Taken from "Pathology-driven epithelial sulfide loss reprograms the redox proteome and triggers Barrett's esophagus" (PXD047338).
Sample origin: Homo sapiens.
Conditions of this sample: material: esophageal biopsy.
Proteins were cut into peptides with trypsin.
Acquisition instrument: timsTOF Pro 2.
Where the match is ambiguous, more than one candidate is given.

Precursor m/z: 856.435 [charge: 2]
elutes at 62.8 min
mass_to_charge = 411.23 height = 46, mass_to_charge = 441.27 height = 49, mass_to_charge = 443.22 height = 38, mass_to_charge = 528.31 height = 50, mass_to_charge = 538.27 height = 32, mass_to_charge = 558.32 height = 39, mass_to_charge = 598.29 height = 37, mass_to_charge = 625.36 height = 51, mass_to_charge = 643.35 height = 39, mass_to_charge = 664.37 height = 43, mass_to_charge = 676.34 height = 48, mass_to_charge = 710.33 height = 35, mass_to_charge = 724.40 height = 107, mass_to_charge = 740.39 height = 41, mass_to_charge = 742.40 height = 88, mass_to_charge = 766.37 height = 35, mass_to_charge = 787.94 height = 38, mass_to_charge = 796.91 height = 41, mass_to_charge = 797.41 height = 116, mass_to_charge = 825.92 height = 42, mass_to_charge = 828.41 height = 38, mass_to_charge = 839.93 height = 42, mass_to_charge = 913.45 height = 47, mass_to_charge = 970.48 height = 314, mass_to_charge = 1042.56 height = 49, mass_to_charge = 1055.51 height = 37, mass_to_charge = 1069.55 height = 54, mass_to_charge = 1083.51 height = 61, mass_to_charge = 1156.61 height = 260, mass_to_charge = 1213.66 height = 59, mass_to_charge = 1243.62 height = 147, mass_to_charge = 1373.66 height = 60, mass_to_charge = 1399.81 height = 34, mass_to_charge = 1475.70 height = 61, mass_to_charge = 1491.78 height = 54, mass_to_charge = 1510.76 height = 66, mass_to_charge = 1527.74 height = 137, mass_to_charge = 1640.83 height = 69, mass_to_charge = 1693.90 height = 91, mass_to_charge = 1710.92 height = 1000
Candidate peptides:
1. AIGGGLSSVGGGSSTIKYT | high, 99%
Mods: none
Molecular formula: C73H122N20O27
Intensity explained: 33%
Cleavages seen: 9 of 18
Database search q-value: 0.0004
Observed mass: 1710.855 Da
Cleavage: one end was not made by the enzyme
Residues whose order the peaks leave open: G3-L6, G11-S14, T15-I16, K17-Y18
Ion assignments: y3 = 411.23, y5 = 625.36, b8 = 643.35, b9-18 = 724.40, b9 = 742.40, b18^2+ = 796.91, y9 = 913.45, y10 = 970.48, y11 = 1069.55, y13 = 1243.62, y17-17 = 1510.76, y17 = 1527.74, y18 = 1640.83